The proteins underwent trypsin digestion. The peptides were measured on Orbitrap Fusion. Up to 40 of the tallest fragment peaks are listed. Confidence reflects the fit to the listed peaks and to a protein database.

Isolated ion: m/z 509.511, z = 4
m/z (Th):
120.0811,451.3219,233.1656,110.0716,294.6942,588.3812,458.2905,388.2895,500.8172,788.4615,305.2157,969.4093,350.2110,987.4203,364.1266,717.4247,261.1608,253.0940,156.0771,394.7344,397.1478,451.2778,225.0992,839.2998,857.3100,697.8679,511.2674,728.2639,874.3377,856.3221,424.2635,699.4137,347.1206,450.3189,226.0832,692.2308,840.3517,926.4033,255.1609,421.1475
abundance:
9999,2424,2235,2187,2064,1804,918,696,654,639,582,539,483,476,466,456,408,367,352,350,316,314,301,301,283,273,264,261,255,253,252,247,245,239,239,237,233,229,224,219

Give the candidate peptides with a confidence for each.
FLQDHGSDSFLAEHK(+304.21)
Confidence in the match: 0.99

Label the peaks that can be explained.
m/z 451.3219: y1
m/z 588.3812: y2
m/z 294.6942: y2(2+)
m/z 717.4247: y3
m/z 788.4615: y4
m/z 394.7344: y4(2+)
m/z 451.2778: y5(2+)
m/z 350.2110: y6(3+)
m/z 697.8679: y10(2+)
m/z 511.2674: y11(3+)
m/z 261.1608: b2
m/z 987.4203: b9
m/z 699.4137: y3-H2O
m/z 969.4093: b9-H2O
m/z 233.1656: a2
m/z 225.0992: internal DH-CO
m/z 253.0940: internal DH
m/z 347.1206: internal GSDS
m/z 397.1478: internal DHGS
m/z 110.0716: H immonium
m/z 120.0811: F immonium
m/z 305.2157: whole tag

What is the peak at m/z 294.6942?
The m/z 294.6942 peak is y2(2+), meaning the last 2 residues (HK), charge 2+.